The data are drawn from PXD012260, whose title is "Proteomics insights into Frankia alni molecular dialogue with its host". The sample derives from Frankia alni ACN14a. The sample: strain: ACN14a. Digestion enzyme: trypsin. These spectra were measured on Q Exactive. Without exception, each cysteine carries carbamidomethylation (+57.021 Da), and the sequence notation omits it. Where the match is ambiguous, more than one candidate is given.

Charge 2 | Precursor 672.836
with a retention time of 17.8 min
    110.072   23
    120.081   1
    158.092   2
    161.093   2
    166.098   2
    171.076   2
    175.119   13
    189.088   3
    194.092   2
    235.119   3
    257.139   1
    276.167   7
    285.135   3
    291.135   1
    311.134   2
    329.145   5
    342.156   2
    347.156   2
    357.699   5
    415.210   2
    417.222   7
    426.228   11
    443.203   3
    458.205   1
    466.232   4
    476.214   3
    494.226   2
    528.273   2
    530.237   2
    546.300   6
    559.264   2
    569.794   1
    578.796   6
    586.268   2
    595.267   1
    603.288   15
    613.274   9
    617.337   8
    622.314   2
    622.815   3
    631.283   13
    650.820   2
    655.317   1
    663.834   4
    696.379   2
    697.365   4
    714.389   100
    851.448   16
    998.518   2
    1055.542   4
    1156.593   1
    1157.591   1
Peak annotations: 714.389 y(8), 110.072 imm(H), 851.448 y(9), 603.288 a(6), 175.119 y(1), 631.283 b(6), 426.228 y(9)(2+), 613.274 b(6)-H2O, 617.337 y(7), 417.222 y(9)-H2O(2+), 546.300 y(6), 578.796 y(12)(2+), 329.145 b(4)-H2O, 357.699 y(8)(2+), 663.834 precursor-H2O(2+), 697.365 y(8)-NH3, 1055.542 y(11), 466.232 a(5), 235.119 internal HP, 189.088 b(2), 476.214 b(5)-H2O, 622.815 y(13)(2+)+i, 443.203 internal TGFH, 285.135 internal FH, 622.314 y(13)(2+), 161.093 a(2), 528.273 y(11)(2+), 342.156 internal GFH, 696.379 y(8)-H2O, 494.226 b(5), 998.518 y(10), 158.092 y(1)-NH3, 347.156 b(4), 171.076 b(2)-H2O, 569.794 y(12)-H2O(2+), 1157.591 y(12)+i, 257.139 internal FH-CO, 1156.593 y(12), 120.081 imm(F)
Putative peptide: TSTGFHPAGGASVR (firm, 99%)
Calculated mass: 1343.6582 Da
Intensity explained: 92%
Cleavages seen: 9 of 13
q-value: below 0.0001
Protein's organism: Frankia alni